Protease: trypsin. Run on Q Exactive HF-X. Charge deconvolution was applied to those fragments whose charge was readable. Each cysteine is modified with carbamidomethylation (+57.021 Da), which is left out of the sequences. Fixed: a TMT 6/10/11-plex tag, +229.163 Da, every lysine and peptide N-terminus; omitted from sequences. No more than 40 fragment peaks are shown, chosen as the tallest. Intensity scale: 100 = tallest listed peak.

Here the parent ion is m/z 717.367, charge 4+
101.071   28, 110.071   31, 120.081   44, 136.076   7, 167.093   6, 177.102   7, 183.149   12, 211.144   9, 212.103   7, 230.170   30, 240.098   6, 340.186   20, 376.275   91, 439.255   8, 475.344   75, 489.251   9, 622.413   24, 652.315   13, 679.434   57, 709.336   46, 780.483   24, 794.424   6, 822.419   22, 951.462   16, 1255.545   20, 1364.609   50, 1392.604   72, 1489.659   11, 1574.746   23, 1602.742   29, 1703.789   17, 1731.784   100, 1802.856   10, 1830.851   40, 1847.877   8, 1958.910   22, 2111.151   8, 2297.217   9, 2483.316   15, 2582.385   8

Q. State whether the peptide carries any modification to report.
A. Nope.

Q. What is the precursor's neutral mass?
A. Multiplying (m/z − 1.00728) by 4 gives a neutral mass of 2865.439 Da.

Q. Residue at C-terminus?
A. Lysine (K).

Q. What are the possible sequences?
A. DSGYGIESCGHPIEVQQTGFVK (prob. 0.99)

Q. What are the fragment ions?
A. 1731.784 b_14+, 376.275 y_1+, 475.344 y_2+, 1392.604 b_11+, 679.434 y_4+, 1364.609 a_11+, 709.336 b_5+, 120.081 imm. F, 1830.851 b_15+, 110.071 imm. H, 230.170 intact tag, 1602.742 b_13+, 101.071 imm. Q, 622.413 y_3+, 780.483 y_5+, 1574.746 a_13+, 822.419 b_6+, 1958.910 b_16+, 1255.545 b_10+, 340.186 internal-PIE, 1703.789 a_14+, 951.462 b_7+, 652.315 b_4+, 183.149 internal-PI-CO, 1489.659 b_12+, 1802.856 a_15+, 489.251 b_3+, 211.144 internal-PI, 439.255 internal-PIEV, 136.076 imm. Y, 794.424 a_6+

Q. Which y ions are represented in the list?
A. y1, y2, y3, y4 and y5.